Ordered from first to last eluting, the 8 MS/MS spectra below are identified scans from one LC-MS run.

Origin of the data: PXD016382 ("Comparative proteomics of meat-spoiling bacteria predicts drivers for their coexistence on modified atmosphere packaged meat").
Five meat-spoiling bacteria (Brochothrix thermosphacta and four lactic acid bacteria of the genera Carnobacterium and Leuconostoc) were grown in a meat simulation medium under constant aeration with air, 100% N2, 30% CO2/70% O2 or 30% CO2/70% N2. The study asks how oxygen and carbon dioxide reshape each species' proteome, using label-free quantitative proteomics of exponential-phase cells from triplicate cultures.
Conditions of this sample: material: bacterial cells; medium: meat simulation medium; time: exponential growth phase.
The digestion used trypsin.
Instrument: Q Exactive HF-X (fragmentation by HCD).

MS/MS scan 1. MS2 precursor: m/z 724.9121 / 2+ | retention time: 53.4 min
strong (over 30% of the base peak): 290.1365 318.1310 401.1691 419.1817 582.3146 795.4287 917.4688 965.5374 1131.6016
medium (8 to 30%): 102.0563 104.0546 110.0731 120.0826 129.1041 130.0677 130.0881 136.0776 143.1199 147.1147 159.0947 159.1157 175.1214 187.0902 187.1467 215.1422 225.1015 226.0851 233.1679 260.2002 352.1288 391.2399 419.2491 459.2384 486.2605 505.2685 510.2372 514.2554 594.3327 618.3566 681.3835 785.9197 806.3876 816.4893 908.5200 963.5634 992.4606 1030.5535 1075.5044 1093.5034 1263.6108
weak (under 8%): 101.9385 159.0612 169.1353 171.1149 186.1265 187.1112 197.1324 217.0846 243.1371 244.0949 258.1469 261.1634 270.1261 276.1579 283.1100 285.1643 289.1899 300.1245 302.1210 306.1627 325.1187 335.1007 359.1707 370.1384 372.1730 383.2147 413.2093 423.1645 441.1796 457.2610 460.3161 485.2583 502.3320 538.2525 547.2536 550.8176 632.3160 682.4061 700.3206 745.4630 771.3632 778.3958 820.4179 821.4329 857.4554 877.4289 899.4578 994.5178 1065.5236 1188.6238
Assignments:
  147.1147 y1
  129.1041 y1-H2O
  110.0731 immonium H
  120.0826 immonium F
  963.5634 y9
  130.0881 y1-NH3
  233.1679 a2
  816.4893 y8
  260.2002 y2
  594.3327 y11(2+)
  550.8176 y10(2+)
  1188.6238 b11
  460.3161 y4
  632.3160 b5
  261.1634 b2
  485.2583 b4
  457.2610 a4
  745.4630 y7
Possible sequences:
- FLSHFALGDSLIK at M+1 (prob. 85%)
- FISHFALGDSLIK at M+1 (prob. 5%)
I/L variants: identical fragment masses.
Elemental formula: C69H106N16O18; Intensity explained: 17%; Bond coverage: 8 of 12; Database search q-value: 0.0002

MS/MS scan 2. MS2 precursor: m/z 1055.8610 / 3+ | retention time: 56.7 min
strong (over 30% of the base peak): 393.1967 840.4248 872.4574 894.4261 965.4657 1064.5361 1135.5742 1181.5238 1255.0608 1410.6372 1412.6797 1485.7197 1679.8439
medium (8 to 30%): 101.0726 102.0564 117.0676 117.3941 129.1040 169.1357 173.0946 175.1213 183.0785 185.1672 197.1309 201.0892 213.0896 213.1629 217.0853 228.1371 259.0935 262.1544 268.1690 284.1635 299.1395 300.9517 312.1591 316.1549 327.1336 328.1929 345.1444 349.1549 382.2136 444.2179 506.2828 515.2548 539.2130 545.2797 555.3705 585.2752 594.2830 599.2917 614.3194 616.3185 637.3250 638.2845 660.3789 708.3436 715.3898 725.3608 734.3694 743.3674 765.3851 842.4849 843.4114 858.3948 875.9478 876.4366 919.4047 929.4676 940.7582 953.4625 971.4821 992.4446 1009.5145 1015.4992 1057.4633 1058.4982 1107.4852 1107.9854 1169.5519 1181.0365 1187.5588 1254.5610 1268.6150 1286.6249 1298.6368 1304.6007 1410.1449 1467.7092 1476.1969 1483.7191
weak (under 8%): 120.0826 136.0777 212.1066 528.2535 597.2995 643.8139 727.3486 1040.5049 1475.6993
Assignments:
  965.4657 y8
  1135.5742 y10
  1064.5361 y9
  1679.8439 y15
  894.4261 y7
  840.4248 y15(2+)
  393.1967 y3
  1485.7197 b13
  1412.6797 y12
  765.3851 y6
  743.3674 b6
  971.4821 b8
  1483.7191 y13
  262.1544 y2
  169.1357 int. PV-CO
  1298.6368 y11
  382.2136 int. PVAN
  1187.5588 b10
  268.1690 int. APV
  228.1371 int. VQ
  1286.6249 b11
  175.1213 y1
  197.1309 int. PV
  637.3250 y5
  506.2828 y4
  594.2830 b10(2+)
  616.3185 int. PVANYA
  545.2797 int. PVANY
  585.2752 b10-H2O(2+)
  1169.5519 b10-H2O
  217.0853 int. SE
  875.9478 y16(2+)
  183.0785 int. AE-H2O
  858.3948 b7
  953.4625 b8-H2O
  259.0935 b2
  349.1549 int. ANY
  102.0564 a1
  1268.6150 b11-H2O
  101.0726 immonium Q
  1467.7092 b13-H2O
  734.3694 b13-H2O(2+)
  444.2179 int. QDIS
  1015.4992 b18(2+)
  316.1549 int. DIS
  201.0892 int. AE
  173.0946 int. AE-CO
  725.3608 b6-H2O
  643.8139 b11(2+)
  1040.5049 b9-H2O
  136.0777 immonium Y
  597.2995 b5-H2O
Possible sequences:
- EEVKEQDISEVQAPVANYAVAEQMLMSR at M+1 (prob. 99%)
Elemental formula: C134H218N36O48S2; Intensity explained: 61%; Bond coverage: 21 of 27; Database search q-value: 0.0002

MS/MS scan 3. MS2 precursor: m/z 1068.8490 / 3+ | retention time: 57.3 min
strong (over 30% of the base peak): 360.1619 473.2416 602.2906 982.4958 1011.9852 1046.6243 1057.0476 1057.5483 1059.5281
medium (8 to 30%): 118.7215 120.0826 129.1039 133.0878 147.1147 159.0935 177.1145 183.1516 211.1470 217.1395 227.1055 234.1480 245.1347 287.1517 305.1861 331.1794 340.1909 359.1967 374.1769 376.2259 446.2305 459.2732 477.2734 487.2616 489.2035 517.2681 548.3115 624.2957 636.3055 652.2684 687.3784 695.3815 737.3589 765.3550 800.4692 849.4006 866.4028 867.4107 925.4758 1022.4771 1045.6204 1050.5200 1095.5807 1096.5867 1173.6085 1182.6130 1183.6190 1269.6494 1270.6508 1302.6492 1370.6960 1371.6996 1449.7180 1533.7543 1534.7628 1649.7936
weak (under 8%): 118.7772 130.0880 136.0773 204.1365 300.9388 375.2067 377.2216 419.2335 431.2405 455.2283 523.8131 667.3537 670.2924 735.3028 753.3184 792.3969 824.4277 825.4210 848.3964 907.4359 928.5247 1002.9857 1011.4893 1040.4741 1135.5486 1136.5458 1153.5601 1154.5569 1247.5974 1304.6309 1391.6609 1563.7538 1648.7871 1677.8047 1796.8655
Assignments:
  473.2416 y5
  211.1470 b2-NH3
  636.3055 y6
  1534.7628 y16 isotope
  129.1039 y1-H2O
  147.1147 y1
  1022.4771 y10
  159.0935 immonium W
  120.0826 immonium F
  1533.7543 y16
  1154.5569 b9
  1677.8047 y18
  792.3969 y8
  1304.6309 y13
  204.1365 y2
  1136.5458 b9-H2O
  136.0773 immonium Y
  667.3537 b5
  1391.6609 y14
  1247.5974 y12
  130.0880 y1-NH3
  455.2283 y5-H2O
Possible sequences:
- VKYEFPENFWWGSAASGPQTEGVYPGDGK at M+1 (prob. 90%)
Elemental formula: C149H203N35O45; Intensity explained: 17%; Bond coverage: 13 of 28; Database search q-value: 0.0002

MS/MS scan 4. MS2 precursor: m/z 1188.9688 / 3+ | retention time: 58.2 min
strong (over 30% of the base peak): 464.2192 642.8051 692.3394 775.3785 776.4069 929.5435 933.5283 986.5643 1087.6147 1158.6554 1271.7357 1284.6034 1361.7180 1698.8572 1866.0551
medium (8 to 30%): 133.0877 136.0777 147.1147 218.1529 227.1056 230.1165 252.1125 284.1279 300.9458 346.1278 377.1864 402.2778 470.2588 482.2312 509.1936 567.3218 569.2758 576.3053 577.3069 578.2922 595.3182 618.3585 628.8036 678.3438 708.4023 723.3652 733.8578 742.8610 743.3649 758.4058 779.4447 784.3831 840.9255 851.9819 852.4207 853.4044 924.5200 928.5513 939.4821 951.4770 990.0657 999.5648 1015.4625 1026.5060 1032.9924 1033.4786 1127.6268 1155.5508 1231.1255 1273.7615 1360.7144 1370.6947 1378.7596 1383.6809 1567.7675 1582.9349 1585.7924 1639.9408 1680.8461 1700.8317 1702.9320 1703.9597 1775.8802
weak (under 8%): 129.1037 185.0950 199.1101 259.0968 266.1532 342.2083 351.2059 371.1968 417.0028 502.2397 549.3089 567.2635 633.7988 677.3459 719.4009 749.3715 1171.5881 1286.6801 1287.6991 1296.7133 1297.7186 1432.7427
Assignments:
  642.8051 b11(2+)
  933.5283 y19(2+)
  1271.7357 y13
  1158.6554 y12
  692.3394 b12(2+)
  1866.0551 y19
  986.5643 y10
  1087.6147 y11
  1284.6034 b11
  929.5435 y9
  1698.8572 b15
  1680.8461 b15-H2O
  939.4821 b8
  784.3831 b14-H2O(2+)
  569.2758 b10-H2O(2+)
  1383.6809 b12
  595.3182 int. PEGPTI
  733.8578 b13-H2O(2+)
  284.1279 int. PEG
  1582.9349 y16
  252.1125 b2
  218.1529 y2
  1567.7675 b14-H2O
  924.5200 y19-H2O(2+)
  346.1278 int. SEE
  1155.5508 b10
  840.9255 b15-H2O(2+)
  147.1147 y1
  990.0657 y20(2+)
  743.3649 b13(2+) isotope
  618.3585 y6
  742.8610 b13(2+)
  1026.5060 b9
  509.1936 int. YSEE
  678.3438 b6 isotope
  1639.9408 y17
  136.0777 immonium Y
  482.2312 int. PEGPT
  402.2778 y4
  230.1165 int. ATG
  758.4058 b7-H2O
  227.1056 int. PE
  677.3459 b6
  129.1037 y1-H2O
  719.4009 y7
  633.7988 b11-H2O(2+)
  199.1101 int. PT
  259.0968 int. EE
Possible sequences:
- NHPNITVYSEEVTTLPEGPTIIATGPLTSEALAK at M+1 (prob. 99%)
Elemental formula: C158H255N39O54; Intensity explained: 62%; Bond coverage: 22 of 33; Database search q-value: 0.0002

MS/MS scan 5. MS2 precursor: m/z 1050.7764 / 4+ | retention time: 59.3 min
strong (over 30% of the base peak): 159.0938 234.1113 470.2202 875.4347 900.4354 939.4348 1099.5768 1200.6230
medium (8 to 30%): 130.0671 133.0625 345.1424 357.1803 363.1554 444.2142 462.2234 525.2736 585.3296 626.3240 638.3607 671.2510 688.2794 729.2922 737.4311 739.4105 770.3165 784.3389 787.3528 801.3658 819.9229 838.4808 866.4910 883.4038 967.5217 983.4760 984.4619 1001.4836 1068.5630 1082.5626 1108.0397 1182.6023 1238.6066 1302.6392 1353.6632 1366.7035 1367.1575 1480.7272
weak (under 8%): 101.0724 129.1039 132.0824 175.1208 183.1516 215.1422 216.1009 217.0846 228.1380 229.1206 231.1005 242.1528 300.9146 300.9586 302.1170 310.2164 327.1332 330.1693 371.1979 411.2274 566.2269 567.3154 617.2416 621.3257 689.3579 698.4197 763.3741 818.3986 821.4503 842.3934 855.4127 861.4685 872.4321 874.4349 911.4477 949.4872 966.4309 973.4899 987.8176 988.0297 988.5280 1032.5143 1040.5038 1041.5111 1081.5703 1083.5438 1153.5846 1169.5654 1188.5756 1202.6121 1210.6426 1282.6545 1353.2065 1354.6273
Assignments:
  939.4348 y7
  159.0938 immonium W
  470.2202 y7(2+)
  875.4347 y7-CH4SO
  1480.7272 b27(2+)
  345.1424 int. AGSE
  1302.6392 b24(2+)
  1238.6066 y9
  357.1803 int. QID
  585.3296 b5
  729.2922 y5
  911.4477 b25(3+)
  1202.6121 b22(2+)
  215.1422 b2
  216.1009 int. SAG
  310.2164 b3-H2O
  566.2269 y4
  698.4197 b6
  175.1208 y1
  1188.5756 b10
  371.1979 int. LQE
  101.0724 immonium Q
  861.4685 b7
  842.3934 y6
  567.3154 b5-H2O
Possible sequences:
- LTLQEIYPDDHQVALVHSAGSEAEQIDWLPLYEM[Oxidation]DR at M+2 (prob. 90%)
Elemental formula: C186H281N47O62S; Intensity explained: 31%; Bond coverage: 14 of 35; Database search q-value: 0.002

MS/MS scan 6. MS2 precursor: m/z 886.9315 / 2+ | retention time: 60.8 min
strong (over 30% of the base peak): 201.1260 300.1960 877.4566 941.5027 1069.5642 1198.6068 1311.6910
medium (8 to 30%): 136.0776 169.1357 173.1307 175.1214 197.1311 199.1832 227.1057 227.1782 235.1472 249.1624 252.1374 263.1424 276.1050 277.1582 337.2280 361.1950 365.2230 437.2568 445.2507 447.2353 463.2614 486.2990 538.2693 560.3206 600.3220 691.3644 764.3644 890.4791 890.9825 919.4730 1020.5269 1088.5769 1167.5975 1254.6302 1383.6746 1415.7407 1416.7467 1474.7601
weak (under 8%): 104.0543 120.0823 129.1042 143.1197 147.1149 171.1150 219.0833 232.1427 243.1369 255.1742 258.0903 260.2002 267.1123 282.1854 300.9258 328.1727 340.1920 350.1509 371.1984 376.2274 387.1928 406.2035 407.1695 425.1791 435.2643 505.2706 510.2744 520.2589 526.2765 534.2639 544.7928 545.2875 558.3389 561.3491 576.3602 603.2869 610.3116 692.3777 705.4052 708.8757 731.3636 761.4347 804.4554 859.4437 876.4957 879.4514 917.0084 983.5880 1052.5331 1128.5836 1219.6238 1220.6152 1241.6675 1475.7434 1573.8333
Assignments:
  1020.5269 y9
  1254.6302 y11
  1383.6746 y12
  276.1050 b3
  691.3644 y6
  447.2353 y4
  175.1214 y1
  1167.5975 y10
  919.4730 y8
  560.3206 y5
  804.4554 y7
  219.0833 b2
  104.0543 immonium M
  232.1427 y2
  120.0823 immonium F
Possible sequences:
- MSGIESFTDIMLSQGR at M+1 (prob. 90%)
Elemental formula: C74H122N20O26S2; Intensity explained: 13%; Bond coverage: 13 of 15; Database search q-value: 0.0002

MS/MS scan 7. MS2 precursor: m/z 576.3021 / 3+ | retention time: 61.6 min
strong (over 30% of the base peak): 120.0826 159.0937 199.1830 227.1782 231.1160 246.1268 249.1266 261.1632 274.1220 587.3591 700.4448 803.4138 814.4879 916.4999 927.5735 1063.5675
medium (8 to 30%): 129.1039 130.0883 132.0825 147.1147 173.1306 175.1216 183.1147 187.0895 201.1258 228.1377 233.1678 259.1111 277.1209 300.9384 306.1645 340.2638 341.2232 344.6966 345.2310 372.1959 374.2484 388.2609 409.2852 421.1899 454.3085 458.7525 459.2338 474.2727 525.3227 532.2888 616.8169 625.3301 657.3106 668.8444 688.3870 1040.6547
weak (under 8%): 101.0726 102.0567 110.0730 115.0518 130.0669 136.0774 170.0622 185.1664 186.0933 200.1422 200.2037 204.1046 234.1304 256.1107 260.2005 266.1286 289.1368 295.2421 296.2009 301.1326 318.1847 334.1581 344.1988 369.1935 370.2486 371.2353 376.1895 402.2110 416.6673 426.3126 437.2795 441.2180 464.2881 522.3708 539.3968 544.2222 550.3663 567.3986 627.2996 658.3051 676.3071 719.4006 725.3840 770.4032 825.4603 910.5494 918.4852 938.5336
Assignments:
  120.0826 immonium F
  249.1266 a2
  803.4138 y6
  159.0937 immonium W
  916.4999 y7
  1063.5675 y8
  532.2888 y8(2+)
  688.3870 y5
  277.1209 b2
  668.8444 y10(2+)
  616.8169 y9-NH3(2+)
  147.1147 y1
  625.3301 y9(2+)
  525.3227 y4
  259.1111 b2-H2O
  421.1899 int. SWF
  458.7525 y7(2+)
  372.1959 b3-H2O
  459.2338 b4-H2O
  129.1039 y1-H2O
  344.6966 y5(2+)
  388.2609 y3
  130.0883 y1-NH3
  136.0774 immonium Y
  725.3840 y11(2+)
  544.2222 int. DYHQ
  110.0730 immonium H
  402.2110 y6(2+)
  260.2005 y2
  102.0567 a1
  370.2486 y3-H2O
  371.2353 y3-NH3
  376.1895 int. FLD
  101.0726 immonium Q
Possible sequences:
- EFLSWFLDYHQLK at M+1 (prob. 99%)
Elemental formula: C85H116N18O21; Intensity explained: 33%; Bond coverage: 11 of 12; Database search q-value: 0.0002

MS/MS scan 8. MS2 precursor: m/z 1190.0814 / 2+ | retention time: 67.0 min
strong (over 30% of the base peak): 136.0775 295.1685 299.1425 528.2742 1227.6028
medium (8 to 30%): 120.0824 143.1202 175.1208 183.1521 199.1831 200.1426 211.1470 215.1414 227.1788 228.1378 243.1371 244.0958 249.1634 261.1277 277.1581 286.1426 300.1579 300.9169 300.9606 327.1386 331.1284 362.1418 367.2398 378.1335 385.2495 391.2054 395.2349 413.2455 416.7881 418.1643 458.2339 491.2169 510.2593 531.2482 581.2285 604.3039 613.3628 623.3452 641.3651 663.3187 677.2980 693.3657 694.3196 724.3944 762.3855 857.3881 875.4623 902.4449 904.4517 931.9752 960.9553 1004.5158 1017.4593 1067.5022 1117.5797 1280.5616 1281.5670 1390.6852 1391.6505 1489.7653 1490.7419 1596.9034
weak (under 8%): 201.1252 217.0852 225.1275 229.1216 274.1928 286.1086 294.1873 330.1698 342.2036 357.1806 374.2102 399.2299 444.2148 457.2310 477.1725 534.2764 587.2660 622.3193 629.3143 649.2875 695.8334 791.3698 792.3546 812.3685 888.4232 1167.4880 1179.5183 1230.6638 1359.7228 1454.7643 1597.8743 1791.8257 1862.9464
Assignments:
  136.0775 immonium Y
  295.1685 y2
  528.2742 b5
  1227.6028 b11
  510.2593 b5-H2O
  641.3651 b6
  1017.4593 b9
  300.1579 b3
  623.3452 b6-H2O
  395.2349 b4-H2O
  418.1643 int. SSEN
  1390.6852 b12
  215.1414 a2
  286.1426 int. GID
  391.2054 int. NLY
  458.2339 y3
  724.3944 b7-H2O
  385.2495 a4
  331.1284 int. SEN
  902.4449 b8
  277.1581 y2-H2O
  413.2455 b4
  243.1371 b2
  613.3628 a6
  374.2102 int. PIY
  225.1275 b2-H2O
  330.1698 int. DIT
  399.2299 int. LGID
  444.2148 int. SENL
  357.1806 int. ENL
  342.2036 int. IDI
Possible sequences:
- ELGIDITC[Carbamidomethyl]DPIYSSENLYYI at M+1 (prob. 90%)
Elemental formula: C107H160N22O37S; Intensity explained: 41%; Bond coverage: 11 of 19; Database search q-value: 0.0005